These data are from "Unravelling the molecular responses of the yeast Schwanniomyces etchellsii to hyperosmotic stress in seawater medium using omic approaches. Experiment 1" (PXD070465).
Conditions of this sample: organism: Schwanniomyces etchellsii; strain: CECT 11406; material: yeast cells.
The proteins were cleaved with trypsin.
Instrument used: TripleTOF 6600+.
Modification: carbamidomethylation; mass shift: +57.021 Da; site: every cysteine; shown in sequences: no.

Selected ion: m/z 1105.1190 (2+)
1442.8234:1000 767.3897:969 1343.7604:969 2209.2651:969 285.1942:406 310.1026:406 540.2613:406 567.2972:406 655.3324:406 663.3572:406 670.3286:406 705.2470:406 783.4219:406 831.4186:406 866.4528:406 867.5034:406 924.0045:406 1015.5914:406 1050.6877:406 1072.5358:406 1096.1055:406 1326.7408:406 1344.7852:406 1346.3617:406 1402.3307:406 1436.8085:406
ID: LVDDPQVVAPFMDKLLPALK, possible, 60%
Ion assignments: 540.2613 is b5, 767.3897 is b7, 866.4528 is b8, 1096.1055 is precursor-18^2, 1326.7408 is y12-17, 1343.7604 is y12, 1442.8234 is y13